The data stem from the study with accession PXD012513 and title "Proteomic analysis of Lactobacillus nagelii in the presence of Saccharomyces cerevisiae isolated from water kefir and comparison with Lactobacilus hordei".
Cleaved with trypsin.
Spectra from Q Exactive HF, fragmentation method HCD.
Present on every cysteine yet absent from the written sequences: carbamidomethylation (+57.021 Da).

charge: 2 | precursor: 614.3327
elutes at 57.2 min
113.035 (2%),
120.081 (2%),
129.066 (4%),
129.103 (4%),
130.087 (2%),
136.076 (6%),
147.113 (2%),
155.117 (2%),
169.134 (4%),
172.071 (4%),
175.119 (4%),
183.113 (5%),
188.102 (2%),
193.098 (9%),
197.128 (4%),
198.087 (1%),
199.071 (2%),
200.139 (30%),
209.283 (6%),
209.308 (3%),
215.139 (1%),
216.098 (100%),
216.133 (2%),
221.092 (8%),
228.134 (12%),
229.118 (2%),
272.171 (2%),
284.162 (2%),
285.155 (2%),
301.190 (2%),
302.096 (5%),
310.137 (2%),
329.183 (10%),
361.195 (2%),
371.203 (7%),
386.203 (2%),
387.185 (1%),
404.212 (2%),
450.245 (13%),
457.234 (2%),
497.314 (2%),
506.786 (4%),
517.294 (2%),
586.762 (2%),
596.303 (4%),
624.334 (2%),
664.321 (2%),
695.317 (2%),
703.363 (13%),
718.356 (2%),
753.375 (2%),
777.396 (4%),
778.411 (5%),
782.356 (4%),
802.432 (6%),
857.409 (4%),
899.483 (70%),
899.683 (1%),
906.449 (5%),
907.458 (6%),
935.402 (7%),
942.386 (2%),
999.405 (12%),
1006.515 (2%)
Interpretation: TNIPVGELQEK (confidence 99%)
Modified residues: none
Monoisotopic mass: 1226.6507 Da
Matched intensity: 66%
Backbone bonds with an ion: 7 of 10
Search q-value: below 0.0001
Source protein: ATP-dependent Clp protease ATP-binding subunit (BSQ49_08760, A0A3S6QQH0)
Location: 411-421
Order taken from the database: T1-N2, G6-E7, Q9-E10
Assigned peaks:
147.11,y(1)
404.21,y(3)
517.29,y(4)
703.36,y(6)
802.43,y(7)
899.48,y(8)
450.25,y(8)²⁺
506.79,y(9)²⁺
216.10,b(2)
329.18,b(3)
129.10,y(1)-H2O
130.09,y(1)-NH3
386.20,y(3)-H2O
387.19,y(3)-NH3
198.09,b(2)-H2O
199.07,b(2)-NH3
188.10,a(2)
301.19,a(3)
169.13,internal PV-CO
197.13,internal PV
200.14,internal NI-CO
228.13,internal NI
624.33,internal PVGELQ